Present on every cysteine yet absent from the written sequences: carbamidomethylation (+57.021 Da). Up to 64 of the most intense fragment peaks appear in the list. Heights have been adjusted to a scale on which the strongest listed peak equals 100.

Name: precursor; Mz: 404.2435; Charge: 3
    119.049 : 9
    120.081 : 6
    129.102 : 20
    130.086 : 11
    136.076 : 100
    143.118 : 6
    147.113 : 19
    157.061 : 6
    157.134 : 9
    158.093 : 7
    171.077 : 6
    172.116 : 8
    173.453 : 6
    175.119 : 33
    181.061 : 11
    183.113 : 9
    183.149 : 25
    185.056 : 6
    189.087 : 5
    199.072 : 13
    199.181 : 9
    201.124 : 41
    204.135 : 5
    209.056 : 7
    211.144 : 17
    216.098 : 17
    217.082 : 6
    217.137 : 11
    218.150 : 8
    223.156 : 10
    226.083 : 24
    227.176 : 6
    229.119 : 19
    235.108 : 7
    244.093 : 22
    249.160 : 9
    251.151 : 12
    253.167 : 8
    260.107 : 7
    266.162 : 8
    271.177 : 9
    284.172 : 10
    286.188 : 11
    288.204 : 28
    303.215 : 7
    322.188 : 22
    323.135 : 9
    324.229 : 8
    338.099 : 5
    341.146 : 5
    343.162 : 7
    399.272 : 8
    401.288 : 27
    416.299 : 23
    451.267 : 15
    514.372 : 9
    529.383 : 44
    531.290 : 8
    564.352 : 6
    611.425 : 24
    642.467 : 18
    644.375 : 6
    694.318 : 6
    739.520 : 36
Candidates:
* VENEPIIIRK: 99%
Molecular formula: C54H95N15O16
Calculated mass: 1209.7081 Da
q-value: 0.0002
Protein match: phosphoenolpyruvate--glycerone phosphotransferase (dhaK, D5RCT7)
Protein positions: 30-39
Peak labels: 147.11 = y1, 303.22 = y2, 416.30 = y3, 529.38 = y4, 642.47 = y5, 739.52 = y6, 229.12 = b2, 343.16 = b3, 129.10 = y1-H2O, 130.09 = y1-NH3, 286.19 = y2-NH3, 399.27 = y3-NH3, 201.12 = a2, 323.14 = int NEP-H2O, 324.23 = int PII, 341.15 = int NEP

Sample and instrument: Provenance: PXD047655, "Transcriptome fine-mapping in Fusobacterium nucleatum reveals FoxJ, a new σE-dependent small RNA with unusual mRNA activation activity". The biological source of the sample is Fusobacterium nucleatum subsp. nucleatum ATCC 23726. The sample: strain: ATCC 23726; material: cells; genome: NZ_CP028109.1. The digesting enzyme was trypsin. Measured on Orbitrap Fusion (HCD).